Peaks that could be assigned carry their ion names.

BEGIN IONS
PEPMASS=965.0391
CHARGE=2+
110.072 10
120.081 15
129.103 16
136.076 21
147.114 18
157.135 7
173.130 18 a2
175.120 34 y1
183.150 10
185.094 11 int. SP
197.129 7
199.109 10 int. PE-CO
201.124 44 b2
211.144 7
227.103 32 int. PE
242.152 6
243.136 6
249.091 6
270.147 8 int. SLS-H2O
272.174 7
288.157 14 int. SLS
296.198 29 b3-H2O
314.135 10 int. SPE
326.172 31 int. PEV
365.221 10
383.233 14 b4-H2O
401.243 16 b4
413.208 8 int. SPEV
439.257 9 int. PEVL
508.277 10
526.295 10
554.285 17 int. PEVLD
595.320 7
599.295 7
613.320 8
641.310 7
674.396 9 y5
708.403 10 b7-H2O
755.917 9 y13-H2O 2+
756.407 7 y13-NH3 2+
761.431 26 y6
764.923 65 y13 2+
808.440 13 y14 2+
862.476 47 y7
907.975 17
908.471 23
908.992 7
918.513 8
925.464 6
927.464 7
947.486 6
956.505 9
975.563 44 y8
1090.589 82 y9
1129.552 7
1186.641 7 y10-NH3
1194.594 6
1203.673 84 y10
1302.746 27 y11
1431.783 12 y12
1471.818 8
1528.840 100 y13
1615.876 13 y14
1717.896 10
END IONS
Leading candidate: LSLSPEVLDLTSNSLK[Carbamidomethyl]R - 0.70 / another sequence or form - 0.30
Measured neutral mass: 1928.064 Da

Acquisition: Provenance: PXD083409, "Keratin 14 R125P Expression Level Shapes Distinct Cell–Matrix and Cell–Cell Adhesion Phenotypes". Sample source (organism): Homo sapiens. Sample conditions: material: integrin adhesion complexes from keratinocytes; time: 72 h culture; extract: DTBP-crosslinked integrin adhesion complex isolation, in-gel trypsin digestion. Protease used: trypsin. MS used: Q Exactive HF.